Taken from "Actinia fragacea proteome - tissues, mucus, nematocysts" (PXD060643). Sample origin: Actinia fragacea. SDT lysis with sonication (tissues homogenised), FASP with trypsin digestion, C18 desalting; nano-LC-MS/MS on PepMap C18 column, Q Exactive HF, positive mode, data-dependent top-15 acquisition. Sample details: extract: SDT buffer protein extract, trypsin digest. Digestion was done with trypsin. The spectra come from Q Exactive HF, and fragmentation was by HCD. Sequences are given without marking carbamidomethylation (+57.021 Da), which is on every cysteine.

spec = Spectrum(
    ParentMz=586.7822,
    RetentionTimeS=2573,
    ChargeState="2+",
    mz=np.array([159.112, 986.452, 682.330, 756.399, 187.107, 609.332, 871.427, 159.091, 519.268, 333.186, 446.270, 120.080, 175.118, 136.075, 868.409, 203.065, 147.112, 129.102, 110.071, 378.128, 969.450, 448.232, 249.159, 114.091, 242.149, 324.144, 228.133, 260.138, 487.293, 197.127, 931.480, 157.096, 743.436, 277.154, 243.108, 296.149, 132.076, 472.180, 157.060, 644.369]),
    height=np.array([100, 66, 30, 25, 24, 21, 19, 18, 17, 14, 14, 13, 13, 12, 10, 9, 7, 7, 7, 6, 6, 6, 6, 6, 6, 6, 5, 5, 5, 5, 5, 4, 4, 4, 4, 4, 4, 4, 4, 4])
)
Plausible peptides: {"SVDDFYIGTR": "near certain"}
Chemical formula: C52H77N13O18
Monoisotopic mass: 1171.5510 Da
Error: -0.9 ppm
Explained intensity: 64%
Cleavages seen: 7 of 9
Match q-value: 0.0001
Protein match: dihydropyrimidinase (LOC116307765, A0A6P8JAU8)
Precursor neutral mass: 1171.550 Da
Peak identities:
120.080	F immonium
136.075	Y immonium
159.112	a2
175.118	y1
187.107	b2
249.159	int YI-CO
277.154	int YI
333.186	y3
378.128	int DDF
446.270	y4
609.332	y5
756.399	y6
871.427	y7
986.452	y8